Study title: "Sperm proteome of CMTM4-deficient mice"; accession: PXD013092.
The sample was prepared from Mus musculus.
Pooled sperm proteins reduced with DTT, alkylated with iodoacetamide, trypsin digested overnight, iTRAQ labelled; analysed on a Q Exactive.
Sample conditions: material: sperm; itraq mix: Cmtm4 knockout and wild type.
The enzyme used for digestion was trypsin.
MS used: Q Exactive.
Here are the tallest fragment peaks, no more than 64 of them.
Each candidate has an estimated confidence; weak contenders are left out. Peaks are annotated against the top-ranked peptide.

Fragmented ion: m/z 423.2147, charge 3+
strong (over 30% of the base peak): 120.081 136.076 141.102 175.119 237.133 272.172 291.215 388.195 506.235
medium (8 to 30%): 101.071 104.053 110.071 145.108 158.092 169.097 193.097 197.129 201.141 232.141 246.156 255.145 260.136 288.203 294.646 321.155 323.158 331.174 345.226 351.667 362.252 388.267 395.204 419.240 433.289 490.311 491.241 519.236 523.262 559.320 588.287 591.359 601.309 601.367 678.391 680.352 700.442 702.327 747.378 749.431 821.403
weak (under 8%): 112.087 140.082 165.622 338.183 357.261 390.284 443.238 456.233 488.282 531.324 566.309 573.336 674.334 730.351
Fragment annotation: y1 (175.119); y2 (272.172); y3 (419.240); y4 (566.309); y6 (680.352); b3^2 (237.133); b4 (588.287); b4^2 (294.646); b5^2 (323.158); b6 (702.327); b6^2 (351.667); y1-NH3 (158.092); y2-NH3 (255.145); b3-NH3 (456.233); a6 (674.334); imm. R-NH3 (112.087); imm. F (120.081); tag ion (145.108)
Matches:
1) (itraq4)-RGDDGGFFPR, 99%
Error: -0.4 ppm
Share of listed intensity explained: 36%
Backbone bonds with an ion: 7 of 9
Organism: Mus musculus